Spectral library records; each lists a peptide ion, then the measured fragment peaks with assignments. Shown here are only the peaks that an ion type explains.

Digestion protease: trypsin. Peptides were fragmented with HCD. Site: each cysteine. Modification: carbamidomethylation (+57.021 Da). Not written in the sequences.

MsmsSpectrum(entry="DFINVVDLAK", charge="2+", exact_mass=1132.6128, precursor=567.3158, MZ=[235.108,263.103,120.081,758.442,545.331,871.523,446.260,644.400,331.234,228.134,129.102,147.113,214.119,218.151,130.086,741.415,200.139,201.123,199.144,376.186,186.124,229.118,428.211], i=[999,425,398,361,203,163,142,136,132,126,114,105,94,82,68,59,56,55,53,50,49,48,42], assignment=["a2","b2","F immonium","y7","y5","y8","y4","y6","y3","internal-IN","y1-H2O","y1","internal-NV","y2","y1-NH3","y7-NH3","y2-H2O","y2-NH3","internal-VV","b3","internal-NV-CO","internal-DL","internal-NVVD"])
ID confidence: near certain